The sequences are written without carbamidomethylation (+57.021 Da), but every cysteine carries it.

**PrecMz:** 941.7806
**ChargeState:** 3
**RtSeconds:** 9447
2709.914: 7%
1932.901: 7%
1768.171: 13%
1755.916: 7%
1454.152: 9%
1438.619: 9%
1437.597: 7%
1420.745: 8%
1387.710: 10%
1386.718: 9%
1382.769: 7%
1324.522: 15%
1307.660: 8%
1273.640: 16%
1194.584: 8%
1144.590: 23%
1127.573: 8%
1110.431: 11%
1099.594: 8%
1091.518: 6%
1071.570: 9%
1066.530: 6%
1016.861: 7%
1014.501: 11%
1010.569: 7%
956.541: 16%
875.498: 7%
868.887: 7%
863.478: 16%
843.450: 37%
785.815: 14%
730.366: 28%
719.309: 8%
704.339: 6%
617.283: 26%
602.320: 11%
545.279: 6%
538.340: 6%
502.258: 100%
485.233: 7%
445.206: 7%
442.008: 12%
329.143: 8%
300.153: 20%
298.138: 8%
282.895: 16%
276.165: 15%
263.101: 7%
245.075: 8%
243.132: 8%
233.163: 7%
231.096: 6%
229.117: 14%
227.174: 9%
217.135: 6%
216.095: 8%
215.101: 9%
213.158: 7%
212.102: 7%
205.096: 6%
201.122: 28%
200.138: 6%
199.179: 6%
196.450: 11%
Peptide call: EVFSSMEDNAVDILEGMLLLDPETR
Match confidence: fairly confident, 90%
Modifications: none; Formula: C121H195N29O44S2; Precursor mass error: -5.5 ppm; Intensity explained: 58%; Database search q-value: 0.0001; Protein match: mitogen-activated protein kinase (zgc:171775, A0A671U8S3); Location: 278-302; Organism: Sparus aurata; Order not shown by the fragments: E1-V2, F3-A10, V11-D12, G16-M17, P22-E23, T24-R25
Peak annotations:
- internal IL-CO, 199.179
- a2, 201.122
- internal VD, 215.101
- internal IL, 227.174
- b2, 229.117
- internal ET, 231.096
- internal LE, 243.132
- internal ED, 245.075
- y2, 276.165
- internal LEG, 300.153
- b4-H2O, 445.206
- y4-NH3, 485.233
- y4, 502.258
- y5, 617.283
- y6, 730.366
- y7, 843.450
- y8, 956.541
- b10, 1110.431
- y10-NH3, 1127.573
- y10, 1144.590
- y11, 1273.640
- b12, 1324.522
- y12, 1386.718
- y12 13C, 1387.710
- b13, 1437.597

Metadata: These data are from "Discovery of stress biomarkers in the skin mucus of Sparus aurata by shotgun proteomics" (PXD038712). The biological source of the sample is Sparus aurata. The protease here was trypsin. Acquired on Q Exactive.